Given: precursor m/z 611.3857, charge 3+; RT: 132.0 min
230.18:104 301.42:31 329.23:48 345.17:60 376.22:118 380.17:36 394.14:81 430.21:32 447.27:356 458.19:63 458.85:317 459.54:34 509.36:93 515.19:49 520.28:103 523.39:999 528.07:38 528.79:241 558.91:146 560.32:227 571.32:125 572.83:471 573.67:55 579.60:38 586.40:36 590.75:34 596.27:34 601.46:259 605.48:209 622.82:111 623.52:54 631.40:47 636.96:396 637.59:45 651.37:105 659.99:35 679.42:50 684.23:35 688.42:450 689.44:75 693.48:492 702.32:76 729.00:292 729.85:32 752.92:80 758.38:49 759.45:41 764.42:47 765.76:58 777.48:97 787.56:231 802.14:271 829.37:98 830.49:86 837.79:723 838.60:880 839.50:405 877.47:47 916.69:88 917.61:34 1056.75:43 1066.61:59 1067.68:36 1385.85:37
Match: [+229.1629]-SLK[+229.1629]EEVGALAK[+229.1629] (0.99)
Formula: C74[13C]12H149N16[15N]3O23; Matched intensity: 52%; Backbone bonds with an ion: 6 of 10; Taxon: Rattus norvegicus; Peptide ends: one end was not made by the enzyme
Fragment ions:
230.18 104 ?
301.42 31 ?
329.23 48 ?
345.17 60 y(5) 2+
376.22 118 y(1)
380.17 36 ?
394.14 81 y(6) 2+ or b(3) 2+
430.21 32 ?
447.27 356 y(2)
458.19 63 ?
458.85 317 y(7) 2+ or b(4) 2+
459.54 34 ?
509.36 93 ?
515.19 49 ?
520.28 103 ?
523.39 999 y(8) 2+ or b(5) 2+
528.07 38 ?
528.79 241 ?
558.91 146 ?
560.32 227 y(3)
571.32 125 ?
572.83 471 b(6) 2+
573.67 55 ?
579.60 38 ?
586.40 36 ?
590.75 34 ?
596.27 34 ?
601.46 259 b(7) 2+
605.48 209 parent-H2O 3+
622.82 111 ?
623.52 54 ?
631.40 47 y(4)
636.96 396 b(8) 2+
637.59 45 ?
651.37 105 ?
659.99 35 ?
679.42 50 ?
684.23 35 ?
688.42 450 y(5)
689.44 75 y(5) iso1
693.48 492 b(9) 2+
702.32 76 ?
729.00 292 b(10) 2+
729.85 32 ?
752.92 80 ?
758.38 49 y(10) 2+
759.45 41 ?
764.42 47 ?
765.76 58 ?
777.48 97 ?
787.56 231 b(3) or y(6)
802.14 271 ?
829.37 98 ?
830.49 86 ?
837.79 723 ?
838.60 880 ?
839.50 405 ?
877.47 47 ?
916.69 88 b(4) or y(7)
917.61 34 ?
1056.75 43 ?
1066.61 59 ?
1067.68 36 ?
1385.85 37 b(9)

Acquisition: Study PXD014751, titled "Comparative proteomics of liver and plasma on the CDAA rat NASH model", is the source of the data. Sample origin: Rattus norvegicus. The sample: strain: Han Wistar (RjHan:WI); time: 12 weeks on diet; diet: CDAA and CSAA animals mixed in one TMT plex. Proteolysis was carried out with trypsin. The instrument in this experiment was Orbitrap Fusion Lumos; ions were fragmented by CID. Fragment masses are of low resolution, good to about 0.5 m/z.